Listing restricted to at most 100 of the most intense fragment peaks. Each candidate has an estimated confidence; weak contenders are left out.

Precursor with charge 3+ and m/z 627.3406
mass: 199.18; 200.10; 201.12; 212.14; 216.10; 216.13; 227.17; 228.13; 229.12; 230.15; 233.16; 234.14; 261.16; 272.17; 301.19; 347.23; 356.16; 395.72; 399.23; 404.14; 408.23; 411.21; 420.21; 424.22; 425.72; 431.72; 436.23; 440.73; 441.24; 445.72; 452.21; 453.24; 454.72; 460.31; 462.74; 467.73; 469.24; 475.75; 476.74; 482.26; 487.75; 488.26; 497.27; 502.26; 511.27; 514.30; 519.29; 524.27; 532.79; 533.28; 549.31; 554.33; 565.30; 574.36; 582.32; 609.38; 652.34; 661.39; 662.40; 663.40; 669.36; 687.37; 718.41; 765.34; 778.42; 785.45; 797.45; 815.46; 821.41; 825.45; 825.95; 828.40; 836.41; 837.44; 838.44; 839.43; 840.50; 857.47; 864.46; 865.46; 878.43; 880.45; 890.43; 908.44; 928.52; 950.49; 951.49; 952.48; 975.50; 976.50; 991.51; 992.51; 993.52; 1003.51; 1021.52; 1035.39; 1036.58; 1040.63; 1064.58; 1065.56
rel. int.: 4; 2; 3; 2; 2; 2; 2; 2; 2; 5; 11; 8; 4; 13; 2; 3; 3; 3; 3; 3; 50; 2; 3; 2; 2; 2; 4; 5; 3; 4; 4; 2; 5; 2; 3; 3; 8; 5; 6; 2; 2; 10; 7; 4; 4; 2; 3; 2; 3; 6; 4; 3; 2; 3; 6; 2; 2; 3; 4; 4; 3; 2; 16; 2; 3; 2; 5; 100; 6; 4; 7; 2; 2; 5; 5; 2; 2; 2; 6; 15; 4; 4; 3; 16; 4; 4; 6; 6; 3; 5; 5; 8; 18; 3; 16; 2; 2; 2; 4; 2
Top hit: TKAQSIIDALPGSNLLSK with an aluminium ion in place of three protons (+23.958 Da); the site is not settled - fairly confident
Protein match: ATP synthase subunit 4 (CTHT_0003360, G0RZL3)
Location: 49-66
Organism: Chaetomium thermophilum
Fragment annotation: 199.18 [internal II-CO] | 200.10 [internal AQ] | 201.12 [internal SI] | 212.14 [b2-H2O] | 216.10 [internal QS] | 216.13 [y2-H2O] | 227.17 [internal II] | 228.13 [internal NL] | 230.15 [b2] | 234.14 [y2] | 301.19 [b3] | 347.23 [y3] | 356.16 [internal PGSN] | 399.23 [y8-H2O^2] | 408.23 [y8^2] | 460.31 [y4] | 467.73 [b9-H2O^2] | 469.24 [internal PGSNL] | 476.74 [b9^2] | 524.27 [b10-H2O^2] | 533.28 [b10^2] | 574.36 [y5] | 582.32 [internal PGSNLL] | 661.39 [y6] | 718.41 [y7] | 797.45 [y8-H2O] | 815.46 [y8]

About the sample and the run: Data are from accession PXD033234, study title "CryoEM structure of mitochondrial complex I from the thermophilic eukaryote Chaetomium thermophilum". Sample species: Thermochaetoides thermophila. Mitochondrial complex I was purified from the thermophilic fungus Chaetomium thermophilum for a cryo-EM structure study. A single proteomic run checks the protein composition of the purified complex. Sample details: material: purified mitochondrial complex I. Proteins were cut into peptides with trypsin. For these measurements the instrument was Orbitrap Fusion Lumos and fragmentation was done by HCD.